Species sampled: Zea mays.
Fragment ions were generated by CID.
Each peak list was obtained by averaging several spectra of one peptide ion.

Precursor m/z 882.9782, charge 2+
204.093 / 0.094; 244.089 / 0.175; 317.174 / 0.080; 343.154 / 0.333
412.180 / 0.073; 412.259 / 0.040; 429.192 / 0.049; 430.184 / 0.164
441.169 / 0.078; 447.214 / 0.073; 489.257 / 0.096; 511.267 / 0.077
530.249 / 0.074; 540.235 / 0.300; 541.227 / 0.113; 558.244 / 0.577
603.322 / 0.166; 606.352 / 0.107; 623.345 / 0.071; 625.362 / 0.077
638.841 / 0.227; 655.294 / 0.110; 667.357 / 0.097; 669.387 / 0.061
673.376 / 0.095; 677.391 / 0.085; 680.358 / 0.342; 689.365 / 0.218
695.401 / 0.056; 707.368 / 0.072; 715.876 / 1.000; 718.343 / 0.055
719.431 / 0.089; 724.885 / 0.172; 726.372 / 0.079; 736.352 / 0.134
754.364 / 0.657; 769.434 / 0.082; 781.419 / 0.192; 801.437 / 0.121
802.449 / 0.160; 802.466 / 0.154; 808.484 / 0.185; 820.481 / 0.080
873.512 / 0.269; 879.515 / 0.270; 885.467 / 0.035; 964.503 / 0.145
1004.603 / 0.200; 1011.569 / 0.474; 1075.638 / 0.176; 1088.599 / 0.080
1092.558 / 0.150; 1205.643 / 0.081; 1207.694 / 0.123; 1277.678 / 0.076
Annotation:
204.093,y_2+
317.174,y_3+
489.257,y_5+
673.376,y_7+
801.437,y_9+
1011.569,y_11+
1207.694,y_13+
244.089,b_3+
343.154,b_4+
430.184,b_5+
558.244,b_6+
655.294,b_7+
754.364,b_8+
964.503,b_10+
1092.558,b_12+
1205.643,b_13+
412.180,b_5-H2O+
540.235,b_6-H2O+
541.227,b_6-NH3+
736.352,b_8-H2O+
530.249,a_6+
726.372,a_8+
Best hit: DAGVSQPVPIGALATALAN - very strong, 99%
Molecular formula: C77H129N21O26 | Calculated monoisotopic mass: 1763.9418 Da | Explained intensity: 45% | Bond coverage: 12 of 18